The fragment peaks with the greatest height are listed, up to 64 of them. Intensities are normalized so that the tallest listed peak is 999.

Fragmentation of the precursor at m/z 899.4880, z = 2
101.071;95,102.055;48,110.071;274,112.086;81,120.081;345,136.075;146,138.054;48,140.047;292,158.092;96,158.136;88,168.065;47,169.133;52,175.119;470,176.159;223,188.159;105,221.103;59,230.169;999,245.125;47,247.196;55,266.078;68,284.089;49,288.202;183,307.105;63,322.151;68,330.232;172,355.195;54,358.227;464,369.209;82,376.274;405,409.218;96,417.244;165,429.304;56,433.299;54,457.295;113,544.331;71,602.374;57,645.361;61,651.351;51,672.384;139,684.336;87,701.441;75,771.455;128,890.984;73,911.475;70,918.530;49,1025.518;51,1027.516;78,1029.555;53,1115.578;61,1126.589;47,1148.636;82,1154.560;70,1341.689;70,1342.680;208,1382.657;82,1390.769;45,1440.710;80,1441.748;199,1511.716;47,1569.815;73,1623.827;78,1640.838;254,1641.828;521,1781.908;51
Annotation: 175.119 is y1 +R, 409.218 is y3 +FS, 651.351 is y5 +IE, 1027.516 is y8 +FQT, 1126.589 is y9 +V, 1341.689 is y11 +SQ, 358.227 is b1 +[TMT6plex]-Q, 457.295 is b2 +V, 544.331 is b3 +S, 672.384 is b4 +Q, 771.455 is b5 +V, 918.530 is b6 +F, 158.092 is y1-NH3, 245.125 is y2-NH3, 1029.555 is b7-NH3, 330.232 is a1, 429.304 is a2, 890.984 is precursor-NH3^2, 101.071 is immonium Q, 102.055 is immonium E, 112.086 is immonium R-NH3, 120.081 is immonium F, 230.169 is whole tag
Suggested sequence: [TMT6plex]-QVSQVFQTIEFSR
Reliability: very high
PTMs: a TMT 6/10/11-plex tag on the N-terminus
Molecular formula: C78[13C]4H129N20[15N]O24
Calculated mass: 1796.9624 Da
Backbone bonds with an ion: 9 of 12
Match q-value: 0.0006
Source protein: Eukaryotic translation initiation factor 3 subunit A (v1g190699, A7SK48)
Organism: Nematostella vectensis
Neutral mass: 1796.961 Da
Residues the ladder does not order: Q7-T8, I9-E10, F11-S12

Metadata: Organism: Nematostella vectensis. Experimental condition: material: decellularized mesoglea (extracellular matrix). Digestion enzyme: trypsin. Acquisition instrument: Q Exactive.